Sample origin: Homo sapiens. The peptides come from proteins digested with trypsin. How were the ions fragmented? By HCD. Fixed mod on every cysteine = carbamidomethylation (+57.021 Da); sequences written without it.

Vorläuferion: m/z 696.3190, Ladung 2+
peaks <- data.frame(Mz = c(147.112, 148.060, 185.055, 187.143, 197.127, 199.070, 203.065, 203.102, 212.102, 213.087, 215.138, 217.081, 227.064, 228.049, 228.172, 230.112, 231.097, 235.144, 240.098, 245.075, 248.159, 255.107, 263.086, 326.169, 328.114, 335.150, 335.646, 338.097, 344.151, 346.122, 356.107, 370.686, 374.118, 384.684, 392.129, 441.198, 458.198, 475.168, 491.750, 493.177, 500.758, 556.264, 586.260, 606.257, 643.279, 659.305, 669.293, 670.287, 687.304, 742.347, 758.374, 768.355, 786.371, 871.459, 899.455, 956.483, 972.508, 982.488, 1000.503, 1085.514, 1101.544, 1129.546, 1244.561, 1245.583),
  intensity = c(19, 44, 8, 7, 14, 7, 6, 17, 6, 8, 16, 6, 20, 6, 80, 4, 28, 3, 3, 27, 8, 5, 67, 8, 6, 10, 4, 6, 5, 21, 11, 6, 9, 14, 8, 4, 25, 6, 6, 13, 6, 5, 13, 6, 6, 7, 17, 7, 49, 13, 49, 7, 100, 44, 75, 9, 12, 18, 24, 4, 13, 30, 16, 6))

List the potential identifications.
DRADQTVLTEDE
Posterior probability: 0.99

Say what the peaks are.
148.060 y1, 263.086 y2, 392.129 y3, 493.177 y4, 606.257 y5, 458.198 b4, 586.260 b5, 687.304 b6, 786.371 b7, 899.455 b8, 1000.503 b9, 500.758 b9^2, 1129.546 b10, 1244.561 b11, 245.075 y2-H2O, 374.118 y3-H2O, 475.168 y4-H2O, 255.107 b2-NH3, 669.293 b6-H2O, 335.150 b6-H2O^2, 335.646 b6-NH3^2, 768.355 b7-H2O, 384.684 b7-H2O^2, 982.488 b9-H2O, 491.750 b9-H2O^2, 659.305 a6, 758.374 a7, 871.459 a8, 972.508 a9, 1101.544 a10, 187.143 internal LT-CO, 197.127 internal LT-H2O, 203.102 internal TE-CO, 212.102 internal QT-H2O, 213.087 internal TE-H2O, 215.138 internal LT, 230.112 internal QT, 231.097 internal TE, 328.114 internal TED-H2O, 346.122 internal TED

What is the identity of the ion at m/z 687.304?
m/z 687.304 is identified as b6, representing the first 6 residues (DRADQT), charge 1+.

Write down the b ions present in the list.
b4, b5, b6, b7, b8, b9, b10 and b11.

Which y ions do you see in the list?
y1, y2, y3, y4 and y5.

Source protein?
Secretogranin-1 (CHGB, P05060), residues 641 to 652.